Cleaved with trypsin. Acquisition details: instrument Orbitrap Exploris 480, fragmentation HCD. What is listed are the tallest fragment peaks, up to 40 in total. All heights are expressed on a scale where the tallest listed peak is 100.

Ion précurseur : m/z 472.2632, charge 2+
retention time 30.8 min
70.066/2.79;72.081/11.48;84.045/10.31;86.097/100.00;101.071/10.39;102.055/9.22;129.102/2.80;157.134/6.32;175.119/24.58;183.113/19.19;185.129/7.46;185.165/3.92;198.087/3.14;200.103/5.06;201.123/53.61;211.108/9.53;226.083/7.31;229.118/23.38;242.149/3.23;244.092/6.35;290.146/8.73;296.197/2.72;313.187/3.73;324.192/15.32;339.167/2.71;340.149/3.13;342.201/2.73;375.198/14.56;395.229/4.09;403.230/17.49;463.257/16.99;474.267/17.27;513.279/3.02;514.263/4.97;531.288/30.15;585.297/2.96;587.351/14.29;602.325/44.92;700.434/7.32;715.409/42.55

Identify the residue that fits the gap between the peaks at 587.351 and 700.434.
Here the gap is 113.083, a match for leucine or isoleucine (L/I) with its residue mass of 113.084.

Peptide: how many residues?
Residues: 8.

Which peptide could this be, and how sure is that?
QDILVAER
Certainty: 0.95

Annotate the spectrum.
{"175.119": "y1+ +R", "375.198": "y3+ +AE", "474.267": "y4+ +V", "587.351": "y5+ +L", "700.434": "y6+ +I", "244.092": "b2+ +QD", "226.083": "b2-H2O+", "339.167": "b3-H2O+", "340.149": "b3-NH3+", "101.071": "a1+", "463.257": "p-H2O++", "72.081": "imm. V", "84.045": "imm. E-H2O", "86.097": "imm. L/I", "102.055": "imm. E"}
Apparently also in the isolation window: EVLAQIDR (2+), giving b2+ 229.118, y2+ 290.146, b3+ 342.201, y3+ 403.230, y4+ 531.288, y5+ 602.325, y6+ 715.409